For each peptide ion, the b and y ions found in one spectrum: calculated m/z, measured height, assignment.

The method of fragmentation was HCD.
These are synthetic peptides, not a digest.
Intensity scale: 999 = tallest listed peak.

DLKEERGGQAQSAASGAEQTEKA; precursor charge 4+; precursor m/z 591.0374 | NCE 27
- (218.150 288) y2
- (229.118 62) b2
- (288.653 55) y5(2+)
- (347.193 108) y3
- (353.174 69) y6(2+)
- (388.693 70) y7(2+)
- (404.870 129) b11(3+)
- (417.204 89) y8(2+)
- (433.881 245) b12(3+)
- (448.240 390) y4
- (457.560 88) b13(3+)
- (460.720 356) y9(2+)
- (481.239 97) b14(3+)
- (486.256 39) b4
- (496.238 103) y10(2+)
- (507.254 160) b9(2+)
- (510.250 142) b15(3+)
- (542.773 284) b10(2+)
- (552.936 48) b17(3+)
- (576.299 392) y5
- (606.802 476) b11(2+)
- (650.318 792) b12(2+)
- (685.837 999) b13(2+)
- (705.341 579) y6
- (721.355 767) b14(2+)
- (764.871 164) b15(2+)
- (776.378 325) y7
- (793.382 450) b16(2+)
- (828.900 214) b17(2+)
- (833.400 653) y8
- (885.442 44) b8
- (893.422 129) b18(2+)
- (920.432 602) y9
- (957.451 52) b19(2+)
- (991.469 323) y10
- (1072.496 32) b21(2+)
- (1084.538 37) b10
- (1149.538 30) y12

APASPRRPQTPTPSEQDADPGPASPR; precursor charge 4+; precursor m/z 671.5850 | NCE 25
- (169.097 31) b2
- (264.150 137) y5(2+)
- (272.172 50) y2
- (292.661 18) y6(2+)
- (341.188 999) y7(2+)
- (359.204 39) y3
- (398.701 143) y8(2+)
- (491.733 24) y10(2+)
- (525.274 49) b15(3+)
- (527.294 179) y5
- (555.762 33) y11(2+)
- (567.960 62) b16(3+)
- (584.315 171) y6
- (606.303 187) b17(3+)
- (629.982 69) b18(3+)
- (630.844 321) b12(2+)
- (668.324 125) b19(3+)
- (681.368 842) y7
- (722.886 200) b14(2+)
- (787.408 463) b15(2+)
- (796.395 149) y8
- (851.437 292) b16(2+)
- (867.432 24) y9
- (908.950 166) b17(2+)
- (944.469 202) b18(2+)
- (982.459 58) y10
- (1001.982 740) b19(2+)
- (1079.020 38) b21(2+)

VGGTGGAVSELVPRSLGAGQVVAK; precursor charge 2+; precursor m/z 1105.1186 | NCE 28
- (218.150 267) y2
- (317.218 293) y3
- (416.287 93) y4
- (500.246 118) b7
- (599.315 137) b8
- (729.425 171) y8
- (805.965 96) y16(2+)
- (815.389 144) b10
- (897.479 223) b20(2+)
- (928.473 220) b11
- (947.013 302) b21(2+)
- (948.039 194) y20(2+)
- (996.547 277) b22(2+)
- (1027.074 207) y22(2+)
- (1027.542 760) b12
- (1032.066 133) b23(2+)
- (1055.584 106) y23(2+)
- (1182.695 999) y12
- (1281.764 235) y13
- (1394.848 151) y14
- (1610.922 297) y16

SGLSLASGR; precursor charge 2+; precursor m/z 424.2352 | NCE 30
- (145.061 73) b2
- (175.119 205) y1
- (232.140 42) y2
- (258.145 196) b3
- (295.666 24) y6(2+)
- (319.172 163) y3
- (345.177 81) b4
- (352.208 40) y7(2+)
- (390.210 534) y4
- (503.294 396) y5
- (590.326 999) y6
- (703.410 59) y7
- (760.431 35) y8

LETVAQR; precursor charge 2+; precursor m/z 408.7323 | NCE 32
- (175.119 229) y1
- (243.134 216) b2
- (303.178 52) y2
- (344.182 18) b3
- (374.215 293) y3
- (473.283 213) y4
- (574.331 999) y5
- (703.373 316) y6

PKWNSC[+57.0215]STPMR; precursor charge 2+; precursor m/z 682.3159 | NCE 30
- (175.119 124) y1
- (226.155 431) b2
- (403.212 131) y3
- (412.234 156) b3
- (591.292 43) y5
- (613.309 27) b5
- (633.790 413) y10(2+)
- (751.323 138) y6
- (838.355 187) y7
- (952.398 393) y8
- (961.420 26) b8
- (1138.477 999) y9
- (1189.513 36) b10

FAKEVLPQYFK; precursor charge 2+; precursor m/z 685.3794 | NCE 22
- (147.113 83) y1
- (219.113 66) b2
- (294.181 98) y2
- (347.208 151) b3
- (457.245 67) y3
- (476.250 260) b4
- (538.792 27) b9(2+)
- (575.319 239) b5
- (576.327 999) y9(2+)
- (585.303 18) y4
- (611.845 174) y10(2+)
- (682.356 611) y5
- (688.403 387) b6
- (785.456 10) b7
- (795.440 278) y6
- (894.508 251) y7
- (913.514 36) b8
- (1023.551 330) y8
- (1076.578 49) b9
- (1151.646 54) y9
- (1223.646 35) b10

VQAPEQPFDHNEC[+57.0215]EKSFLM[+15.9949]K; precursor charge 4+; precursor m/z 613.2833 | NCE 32
- (147.113 89) y1
- (228.134 999) b2
- (294.148 145) y2
- (299.171 258) b3
- (385.217 12) y6(2+)
- (396.224 9) b4
- (407.232 59) y3
- (480.220 28) y11(3+)
- (525.267 22) b5
- (529.754 26) y8(2+)
- (554.301 37) y4
- (567.585 6) y13(3+)
- (594.275 35) y9(2+)
- (599.936 113) y14(3+)
- (641.333 107) y5
- (642.622 14) y15(3+)
- (651.297 49) y10(2+)
- (653.325 25) b6
- (685.636 26) y16(3+)
- (717.987 519) y17(3+)
- (719.826 153) y11(2+)
- (741.666 266) y18(3+)
- (769.428 41) y6
- (777.340 75) y12(2+)
- (850.874 68) y13(2+)
- (898.470 22) y7
- (899.400 737) y14(2+)
- (963.430 39) y15(2+)
- (1027.951 87) y16(2+)
- (1058.501 42) y8
- (1076.477 44) y17(2+)
- (1187.543 17) y9
- (1301.586 31) y10
- (1438.645 12) y11

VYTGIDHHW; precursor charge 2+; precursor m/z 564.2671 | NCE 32
- (205.097 999) y1
- (263.139 225) b2
- (342.156 187) y2
- (382.677 68) y6(2+)
- (433.201 115) y7(2+)
- (479.215 155) y3
- (514.733 76) y8(2+)
- (534.292 63) b5
- (594.242 135) y4
- (649.319 744) b6
- (707.326 107) y5
- (764.347 274) y6
- (865.395 540) y7
- (1028.458 110) y8

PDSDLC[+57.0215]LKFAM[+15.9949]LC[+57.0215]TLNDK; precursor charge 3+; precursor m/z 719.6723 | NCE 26
- (147.113 159) y1
- (213.087 636) b2
- (262.140 134) y2
- (300.119 194) b3
- (375.676 30) y6(2+)
- (376.183 185) y3
- (415.146 388) b4
- (432.218 28) y7(2+)
- (465.223 17) b8(2+)
- (489.267 81) y4
- (505.736 43) y8(2+)
- (528.230 199) b5
- (538.758 105) b9(2+)
- (541.254 26) y9(2+)
- (574.276 81) b10(2+)
- (590.314 172) y5
- (614.789 43) y10(2+)
- (647.794 54) b11(2+)
- (678.836 203) y11(2+)
- (688.261 184) b6
- (704.336 45) b12(2+)
- (735.378 168) y12(2+)
- (750.345 337) y6
- (784.351 31) b13(2+)
- (801.345 186) b7
- (815.393 488) y13(2+)
- (834.875 13) b14(2+)
- (863.429 300) y7
- (871.936 370) y14(2+)
- (891.417 21) b15(2+)
- (929.440 278) b8
- (929.449 278) y15(2+)
- (948.439 16) b16(2+)
- (972.965 999) y16(2+)
- (1005.952 62) b17(2+)
- (1010.465 178) y8
- (1030.479 821) y17(2+)
- (1076.508 29) b9
- (1081.502 214) y9
- (1147.545 33) b10
- (1228.570 248) y10
- (1294.581 13) b11
- (1356.665 59) y11
- (1407.665 14) b12

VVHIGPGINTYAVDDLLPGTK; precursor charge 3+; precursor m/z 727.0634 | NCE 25
- (147.113 56) y1
- (305.182 22) y3
- (336.203 70) b3
- (402.235 999) y4
- (444.259 97) b9(2+)
- (449.287 51) b4
- (479.266 98) y9(2+)
- (494.782 264) b10(2+)
- (506.309 25) b5
- (514.785 28) y10(2+)
- (515.319 152) y5
- (576.314 142) b11(2+)
- (596.316 40) y11(2+)
- (611.833 344) b12(2+)
- (628.403 106) y6
- (660.383 79) b7
- (661.367 130) b13(2+)
- (718.880 150) b14(2+)
- (743.430 204) y7
- (773.467 162) b8
- (776.394 225) b15(2+)
- (832.936 122) b16(2+)
- (858.457 763) y8
- (887.510 119) b9
- (889.478 62) b17(2+)
- (957.525 519) y9
- (988.557 172) b10
- (991.023 36) y19(2+)
- (1028.562 697) y10
- (1151.621 99) b11
- (1191.626 146) y11
- (1222.658 130) b12
- (1292.673 53) y12

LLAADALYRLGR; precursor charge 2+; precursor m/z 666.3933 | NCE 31
- (175.119 198) y1
- (227.175 234) b2
- (232.140 38) y2
- (298.213 136) b3
- (345.224 51) y3
- (369.250 22) b4
- (389.240 19) y6(2+)
- (424.759 999) y7(2+)
- (482.272 53) y8(2+)
- (484.277 59) b5
- (501.326 26) y4
- (517.791 41) y9(2+)
- (553.309 153) y10(2+)
- (555.314 33) b6
- (609.851 121) y11(2+)
- (664.389 44) y5
- (668.398 16) b7
- (777.473 28) y6
- (848.510 58) y7
- (963.537 47) y8
- (987.562 33) b9
- (1034.574 36) y9
- (1100.646 11) b10
- (1105.611 62) y10
- (1157.668 92) b11

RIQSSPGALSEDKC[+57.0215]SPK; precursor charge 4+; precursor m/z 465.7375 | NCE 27
- (147.113 12) y1
- (199.629 39) b3(2+)
- (243.145 14) b4(2+)
- (244.166 42) y2
- (270.192 82) b2
- (286.661 6) b5(2+)
- (310.165 8) y5(2+)
- (331.198 15) y3
- (363.698 2) b7(2+)
- (367.679 43) y6(2+)
- (398.251 139) b3
- (430.212 554) y12(3+)
- (459.222 13) y13(3+)
- (475.716 48) y8(2+)
- (485.283 174) b4
- (491.228 27) y4
- (532.258 58) y9(2+)
- (567.777 65) y10(2+)
- (572.315 255) b5
- (596.287 321) y11(2+)
- (619.323 31) y5
- (644.814 999) y12(2+)
- (688.330 28) y13(2+)
- (726.389 11) b7
- (731.846 10) y14(2+)
- (734.350 25) y6
- (797.426 5) b8
- (863.393 25) y7
- (950.425 84) y8
- (1063.509 21) y9
- (1134.546 4) y10
- (1191.567 10) y11

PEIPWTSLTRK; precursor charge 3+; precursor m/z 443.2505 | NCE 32
- (147.113 28) y1
- (202.634 5) y3(2+)
- (227.103 770) b2
- (259.176 49) y4(2+)
- (302.692 130) y5(2+)
- (303.214 17) y2
- (340.187 503) b3
- (353.216 73) y6(2+)
- (404.262 356) y3
- (437.239 189) b4
- (446.256 25) y7(2+)
- (494.782 313) y8(2+)
- (517.346 373) y4
- (551.324 39) y9(2+)
- (604.378 999) y5
- (615.846 7) y10(2+)
- (623.319 77) b5
- (705.425 558) y6
- (724.366 14) b6
- (811.398 8) b7
- (891.505 95) y7
- (988.557 62) y8